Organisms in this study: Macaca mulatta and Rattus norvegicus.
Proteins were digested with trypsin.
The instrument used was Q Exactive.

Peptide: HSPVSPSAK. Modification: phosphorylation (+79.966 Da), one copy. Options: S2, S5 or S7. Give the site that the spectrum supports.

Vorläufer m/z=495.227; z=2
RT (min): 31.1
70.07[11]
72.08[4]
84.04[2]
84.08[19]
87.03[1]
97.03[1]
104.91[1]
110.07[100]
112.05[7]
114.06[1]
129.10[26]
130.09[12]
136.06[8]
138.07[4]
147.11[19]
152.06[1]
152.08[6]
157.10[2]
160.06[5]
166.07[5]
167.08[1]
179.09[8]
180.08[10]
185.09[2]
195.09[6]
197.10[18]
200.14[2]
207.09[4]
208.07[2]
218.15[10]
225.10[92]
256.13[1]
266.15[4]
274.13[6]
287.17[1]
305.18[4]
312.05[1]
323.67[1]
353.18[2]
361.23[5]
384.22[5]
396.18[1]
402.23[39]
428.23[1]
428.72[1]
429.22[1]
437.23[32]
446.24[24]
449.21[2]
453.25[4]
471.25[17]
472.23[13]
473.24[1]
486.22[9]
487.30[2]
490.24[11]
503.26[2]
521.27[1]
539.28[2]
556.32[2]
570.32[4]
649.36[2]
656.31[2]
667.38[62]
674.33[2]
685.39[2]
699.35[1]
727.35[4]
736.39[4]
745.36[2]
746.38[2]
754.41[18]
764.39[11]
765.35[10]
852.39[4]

The location is S5: HSPVS[+79.9663]PSAK. A fit to y3 at 305.18 and y4 at 402.23 is obtained with S5 and not with S7. The site that agrees with b2 at 225.10 and y7 at 765.35 is S5 and not S2.

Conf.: near certain
Peak annotations: imm P = 70.07 | imm V = 72.08 | imm K-NH3 = 84.08 | imm H = 110.07 | y1-H2O = 129.10 | y1-NH3 = 130.09 | y1 = 147.11 | int SP-CO = 157.10 | int SP-H2O = 167.08 | int SP = 185.09 | a2 = 197.10 | y2-H2O = 200.14 | b2-H2O = 207.09 | y2 = 218.15 | b2 = 225.10 | int PSA = 256.13 | y3-H2O = 287.17 | y3 = 305.18 | y4-H2O = 384.22 | y4 = 402.23 | precursor-H3PO4++ = 446.24 | y5-H3PO4 = 471.25 | precursor-H2O++ = 486.22 | b5-H3PO4 = 490.24 | y6-H3PO4 = 570.32 | y7-H3PO4 = 667.38 | b7-H3PO4 = 674.33 | b8-H3PO4 = 745.36 | y8-H3PO4 = 754.41 | y7 = 765.35 | y8 = 852.39